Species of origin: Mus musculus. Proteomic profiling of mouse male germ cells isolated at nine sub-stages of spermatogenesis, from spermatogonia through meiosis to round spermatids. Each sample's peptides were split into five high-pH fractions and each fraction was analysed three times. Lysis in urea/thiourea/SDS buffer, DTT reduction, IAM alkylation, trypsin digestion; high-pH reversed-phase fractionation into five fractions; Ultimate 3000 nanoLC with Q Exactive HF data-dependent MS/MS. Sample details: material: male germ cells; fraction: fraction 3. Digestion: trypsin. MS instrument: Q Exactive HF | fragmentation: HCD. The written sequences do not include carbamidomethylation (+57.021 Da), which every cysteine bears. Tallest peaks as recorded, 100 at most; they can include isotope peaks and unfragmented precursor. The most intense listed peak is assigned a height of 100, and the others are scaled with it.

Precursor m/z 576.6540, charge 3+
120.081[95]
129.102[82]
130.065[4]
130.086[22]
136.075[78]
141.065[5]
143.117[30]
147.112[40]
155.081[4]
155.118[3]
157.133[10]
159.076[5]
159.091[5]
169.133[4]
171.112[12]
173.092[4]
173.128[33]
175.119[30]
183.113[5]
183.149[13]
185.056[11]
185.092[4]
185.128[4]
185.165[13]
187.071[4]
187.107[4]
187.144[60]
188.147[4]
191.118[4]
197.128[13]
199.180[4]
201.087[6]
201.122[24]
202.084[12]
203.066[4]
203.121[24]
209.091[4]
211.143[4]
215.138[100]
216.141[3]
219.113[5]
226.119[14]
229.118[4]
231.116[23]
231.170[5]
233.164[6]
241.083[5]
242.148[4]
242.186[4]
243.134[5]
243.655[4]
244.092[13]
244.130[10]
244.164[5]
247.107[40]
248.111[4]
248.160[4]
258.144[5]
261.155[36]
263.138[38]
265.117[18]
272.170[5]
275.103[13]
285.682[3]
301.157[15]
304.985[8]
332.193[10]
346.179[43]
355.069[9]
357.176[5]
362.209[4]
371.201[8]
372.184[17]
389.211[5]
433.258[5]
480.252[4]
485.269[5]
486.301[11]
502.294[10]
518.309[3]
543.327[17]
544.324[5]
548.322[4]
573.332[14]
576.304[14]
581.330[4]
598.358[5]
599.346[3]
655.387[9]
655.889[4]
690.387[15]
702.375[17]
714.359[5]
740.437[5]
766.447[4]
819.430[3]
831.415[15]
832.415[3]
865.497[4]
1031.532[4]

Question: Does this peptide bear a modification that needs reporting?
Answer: The answer is no.

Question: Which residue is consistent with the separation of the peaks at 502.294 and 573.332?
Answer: Gap 71.038: alanine (A), residue mass 71.037.

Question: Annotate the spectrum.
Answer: y(1) +K at 147.11; y(2) +N at 261.16; y(3) +Q at 389.21; y(4) +L at 502.29; y(5) +A at 573.33; y(6) +E at 702.38; y(7) +E at 831.42; y(9) +SL at 1031.53; b(2) +LK at 242.19; b(4) +EN at 485.27; b(5) +L at 598.36; y(1)-H2O at 129.10; y(1)-NH3 at 130.09; y(2)-NH3 at 244.13; y(3)-H2O at 371.20; y(3)-NH3 at 372.18; b(5)-NH3 at 581.33; b(7)-H2O at 766.45; y(7) 13C at 832.42

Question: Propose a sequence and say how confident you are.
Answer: {"LKENLVSLEEALQNK": "99%"}